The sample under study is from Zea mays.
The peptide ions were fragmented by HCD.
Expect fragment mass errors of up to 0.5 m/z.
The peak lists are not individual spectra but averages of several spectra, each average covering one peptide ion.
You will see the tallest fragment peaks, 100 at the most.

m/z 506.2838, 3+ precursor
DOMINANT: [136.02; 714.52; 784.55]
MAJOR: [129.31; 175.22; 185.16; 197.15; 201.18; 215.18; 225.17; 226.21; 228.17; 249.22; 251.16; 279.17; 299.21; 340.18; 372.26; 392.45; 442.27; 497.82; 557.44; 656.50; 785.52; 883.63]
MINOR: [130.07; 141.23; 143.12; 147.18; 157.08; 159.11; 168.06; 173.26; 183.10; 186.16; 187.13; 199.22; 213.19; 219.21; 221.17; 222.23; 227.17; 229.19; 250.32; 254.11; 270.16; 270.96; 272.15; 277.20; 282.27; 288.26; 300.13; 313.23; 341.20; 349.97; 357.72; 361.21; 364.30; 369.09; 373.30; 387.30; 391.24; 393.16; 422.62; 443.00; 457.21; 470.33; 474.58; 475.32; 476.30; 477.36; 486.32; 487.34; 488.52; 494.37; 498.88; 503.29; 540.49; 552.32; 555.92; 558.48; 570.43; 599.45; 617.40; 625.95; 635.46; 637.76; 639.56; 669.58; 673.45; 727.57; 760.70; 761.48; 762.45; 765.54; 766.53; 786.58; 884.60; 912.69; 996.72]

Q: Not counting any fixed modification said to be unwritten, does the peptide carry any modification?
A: No, none to report.

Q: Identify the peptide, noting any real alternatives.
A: ELDYLVGAVANPKK (0.99)

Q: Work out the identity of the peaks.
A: y1 = 147.18, y3 = 372.26, y4 = 486.32, y5 = 557.44, y6 = 656.50, y7 = 727.57, y7^2 = 364.30, y8 = 784.55, y9 = 883.63, y9^2 = 442.27, y10 = 996.72, b2-H2O = 225.17, b3-H2O = 340.18, b4-H2O = 503.29, a2 = 215.18, imm. Y = 136.02, y3 13C = 373.30, y5 13C = 558.48, y8 13C = 785.52, y9 13C = 884.60

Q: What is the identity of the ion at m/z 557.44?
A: The identity of the m/z 557.44 peak is y5: the last 5 residues (ANPKK), charge 1+.

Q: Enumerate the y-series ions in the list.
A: y1, y3, y4, y5, y6, y7, y8, y9 and y10.